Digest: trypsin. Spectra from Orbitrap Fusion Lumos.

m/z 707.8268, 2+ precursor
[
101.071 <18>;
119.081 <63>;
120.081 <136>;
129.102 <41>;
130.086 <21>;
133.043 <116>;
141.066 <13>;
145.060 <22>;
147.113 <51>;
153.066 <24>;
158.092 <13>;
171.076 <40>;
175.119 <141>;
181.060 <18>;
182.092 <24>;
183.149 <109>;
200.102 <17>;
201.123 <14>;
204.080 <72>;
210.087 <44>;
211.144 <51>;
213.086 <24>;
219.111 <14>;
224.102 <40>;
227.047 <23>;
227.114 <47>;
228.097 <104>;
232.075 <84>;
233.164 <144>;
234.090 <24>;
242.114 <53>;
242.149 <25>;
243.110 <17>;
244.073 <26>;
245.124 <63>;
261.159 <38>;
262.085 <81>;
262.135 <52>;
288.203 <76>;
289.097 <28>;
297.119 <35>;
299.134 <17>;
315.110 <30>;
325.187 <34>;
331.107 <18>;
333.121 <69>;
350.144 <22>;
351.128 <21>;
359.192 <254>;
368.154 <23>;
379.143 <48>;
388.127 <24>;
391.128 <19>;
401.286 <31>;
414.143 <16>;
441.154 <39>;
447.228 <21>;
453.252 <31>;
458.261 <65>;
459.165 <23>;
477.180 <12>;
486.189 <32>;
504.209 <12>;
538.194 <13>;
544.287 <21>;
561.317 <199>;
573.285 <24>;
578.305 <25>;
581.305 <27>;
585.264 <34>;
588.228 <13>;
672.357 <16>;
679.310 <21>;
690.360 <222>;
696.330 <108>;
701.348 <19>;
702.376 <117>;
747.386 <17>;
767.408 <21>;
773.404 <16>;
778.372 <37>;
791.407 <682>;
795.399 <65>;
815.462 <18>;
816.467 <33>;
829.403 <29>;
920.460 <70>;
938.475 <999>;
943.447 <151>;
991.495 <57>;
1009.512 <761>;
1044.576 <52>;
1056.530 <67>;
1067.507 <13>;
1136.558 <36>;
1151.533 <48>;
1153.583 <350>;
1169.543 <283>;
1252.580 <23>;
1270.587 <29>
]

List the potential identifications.
GSTC[Carbamidomethyl]AFTEC[Carbamidomethyl]ILR (99%)

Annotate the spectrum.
[(938.475, "y7"), (1009.512, "y8"), (791.407, "y6"), (1169.543, "y9"), (690.360, "y5"), (561.317, "y4"), (175.119, "y1"), (120.081, "F immonium"), (133.043, "C(cam) immonium"), (228.097, "b3-H2O"), (232.075, "int(C[Carbamidomethyl]A)"), (262.085, "int(TC[Carbamidomethyl])"), (288.203, "y2"), (204.080, "int(C[Carbamidomethyl]A-CO)"), (920.460, "y7-H2O"), (333.121, "int(TC[Carbamidomethyl]A)"), (991.495, "y8-H2O"), (379.143, "int(C[Carbamidomethyl]AF)"), (1151.533, "y9-H2O"), (401.286, "y3"), (315.110, "int(TC[Carbamidomethyl]A-H2O)"), (1270.587, "y10"), (244.073, "int(TC[Carbamidomethyl]-H2O)"), (388.127, "b4-H2O"), (234.090, "int(TC[Carbamidomethyl]-CO)"), (1252.580, "y10-H2O"), (459.165, "b5-H2O"), (145.060, "b2"), (544.287, "y4-NH3"), (679.310, "y11++"), (391.128, "int(TEC[Carbamidomethyl])"), (219.111, "int(AF)"), (538.194, "int(FTEC[Carbamidomethyl])"), (158.092, "y1-NH3"), (504.209, "int(TEC[Carbamidomethyl]I)"), (477.180, "b5")]